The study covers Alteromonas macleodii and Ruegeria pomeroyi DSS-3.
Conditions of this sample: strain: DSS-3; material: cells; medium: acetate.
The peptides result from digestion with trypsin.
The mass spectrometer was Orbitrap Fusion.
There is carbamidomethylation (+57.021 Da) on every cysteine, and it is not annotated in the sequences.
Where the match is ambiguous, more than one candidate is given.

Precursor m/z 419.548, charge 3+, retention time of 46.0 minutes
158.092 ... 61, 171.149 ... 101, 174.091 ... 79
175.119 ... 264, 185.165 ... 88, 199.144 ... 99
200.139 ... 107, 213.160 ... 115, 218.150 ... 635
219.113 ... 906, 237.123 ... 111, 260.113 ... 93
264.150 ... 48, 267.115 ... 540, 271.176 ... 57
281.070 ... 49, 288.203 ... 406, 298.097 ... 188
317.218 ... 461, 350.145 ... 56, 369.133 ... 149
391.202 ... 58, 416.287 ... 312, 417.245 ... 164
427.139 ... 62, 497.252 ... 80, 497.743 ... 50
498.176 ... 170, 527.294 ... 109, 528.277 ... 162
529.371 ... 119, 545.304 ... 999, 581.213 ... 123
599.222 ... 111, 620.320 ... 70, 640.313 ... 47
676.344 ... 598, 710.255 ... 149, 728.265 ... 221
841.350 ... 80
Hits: {"ACHETELVVAK": 0.99}
Calculated mass: 1255.6231 Da
Explained intensity: 33%
Protein match: 2,4-dienoyl-CoA reductase (fadH, Q5LMH7)
Location: 360-370
Precursor neutral mass: 1255.622 Da
Order not fixed by the main ion series: A1-H3, A10-K11
Marked peaks: 218.150 y2, 317.218 y3, 416.287 y4, 529.371 y5, 369.133 b3, 498.176 b4, 599.222 b5, 728.265 b6, 841.350 b7, 200.139 y2-H2O, 581.213 b5-H2O, 710.255 b6-H2O, 427.139 internal CHE